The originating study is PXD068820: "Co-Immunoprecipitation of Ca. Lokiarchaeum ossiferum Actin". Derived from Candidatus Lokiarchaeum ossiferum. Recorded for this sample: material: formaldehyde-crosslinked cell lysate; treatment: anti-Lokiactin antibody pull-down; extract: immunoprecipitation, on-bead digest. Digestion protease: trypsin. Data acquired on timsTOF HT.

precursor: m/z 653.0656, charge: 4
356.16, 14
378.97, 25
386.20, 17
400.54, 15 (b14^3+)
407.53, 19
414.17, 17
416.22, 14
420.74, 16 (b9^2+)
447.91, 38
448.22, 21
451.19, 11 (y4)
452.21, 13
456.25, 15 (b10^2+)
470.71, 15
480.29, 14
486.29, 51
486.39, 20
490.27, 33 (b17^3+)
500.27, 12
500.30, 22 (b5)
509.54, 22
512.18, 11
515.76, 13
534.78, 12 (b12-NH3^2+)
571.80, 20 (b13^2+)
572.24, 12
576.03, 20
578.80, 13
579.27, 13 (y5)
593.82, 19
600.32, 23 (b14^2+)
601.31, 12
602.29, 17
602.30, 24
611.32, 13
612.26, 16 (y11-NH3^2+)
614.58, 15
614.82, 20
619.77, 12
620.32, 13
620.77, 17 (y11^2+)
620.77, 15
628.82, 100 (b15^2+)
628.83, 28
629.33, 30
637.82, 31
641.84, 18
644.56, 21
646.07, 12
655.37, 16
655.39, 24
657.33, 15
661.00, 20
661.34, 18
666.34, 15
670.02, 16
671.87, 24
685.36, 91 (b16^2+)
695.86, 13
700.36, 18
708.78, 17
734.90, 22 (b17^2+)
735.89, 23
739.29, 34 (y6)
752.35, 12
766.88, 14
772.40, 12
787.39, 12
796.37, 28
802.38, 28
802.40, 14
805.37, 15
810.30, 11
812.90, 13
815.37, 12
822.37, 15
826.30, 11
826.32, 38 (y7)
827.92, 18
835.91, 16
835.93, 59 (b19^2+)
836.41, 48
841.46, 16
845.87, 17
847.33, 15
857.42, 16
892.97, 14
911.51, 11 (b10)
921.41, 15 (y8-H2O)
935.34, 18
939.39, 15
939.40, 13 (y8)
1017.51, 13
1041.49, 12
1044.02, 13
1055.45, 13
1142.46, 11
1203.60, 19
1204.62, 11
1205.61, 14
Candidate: RKGGTAPTAASSGGGIVSDLSC[Carbamidomethyl]QSC[Carbamidomethyl]GK
Conf.: high, 99%
Other possibilities: none close
Modifications: carbamidomethylation on C22 and carbamidomethylation on C25
Mass error: -0.0 ppm
Cleavages seen: 13 of 26
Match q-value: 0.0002
Organism: Candidatus Lokiarchaeum
Precursor neutral mass: 2608.233 Da